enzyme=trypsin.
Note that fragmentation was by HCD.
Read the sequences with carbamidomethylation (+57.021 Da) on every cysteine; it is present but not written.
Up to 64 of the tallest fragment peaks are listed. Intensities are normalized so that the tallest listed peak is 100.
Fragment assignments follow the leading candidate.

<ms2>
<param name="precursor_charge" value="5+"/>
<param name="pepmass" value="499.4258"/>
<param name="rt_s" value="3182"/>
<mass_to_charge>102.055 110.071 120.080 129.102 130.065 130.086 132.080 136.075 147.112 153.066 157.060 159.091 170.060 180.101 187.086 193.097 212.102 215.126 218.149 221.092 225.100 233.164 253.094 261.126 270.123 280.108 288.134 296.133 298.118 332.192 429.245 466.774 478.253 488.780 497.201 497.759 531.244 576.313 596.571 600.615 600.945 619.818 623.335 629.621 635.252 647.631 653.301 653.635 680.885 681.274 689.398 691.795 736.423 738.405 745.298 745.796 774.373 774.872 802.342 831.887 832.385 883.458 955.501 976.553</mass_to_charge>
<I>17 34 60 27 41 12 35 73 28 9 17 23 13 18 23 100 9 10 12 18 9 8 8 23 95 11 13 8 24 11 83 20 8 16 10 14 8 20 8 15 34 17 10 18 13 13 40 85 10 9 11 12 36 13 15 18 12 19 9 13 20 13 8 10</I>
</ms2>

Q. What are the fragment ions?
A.
mz,ion
102.055,a1
110.071,H immonium
120.080,F immonium
129.102,y1-H2O
130.086,y1-NH3
136.075,Y immonium
147.112,y1
159.091,W immonium
215.126,y4 2+
218.149,y2
288.134,a2
296.133,internal ASH
298.118,b2-H2O
332.192,y3
429.245,y4
478.253,y8 2+
576.313,y5
600.615,y15 3+
629.621,y16 3+
653.301,y17 3+
653.635,y17 3+ 13C
689.398,y6
774.373,y13 2+
774.872,y13 2+ 13C
831.887,y14 2+
832.385,y14 2+ 13C
955.501,y8

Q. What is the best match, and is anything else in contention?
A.
* EWGYASHN[Deamidated]GPDHWHELFPNAK: high

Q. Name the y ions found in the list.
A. y1, y2, y3, y4, y5, y6, y8, y13, y14, y15, y16 and y17.

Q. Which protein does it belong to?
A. Carbonic anhydrase 3 (CA3, P07451), residues 4 to 24.

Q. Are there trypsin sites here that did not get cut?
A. No missed cleavages.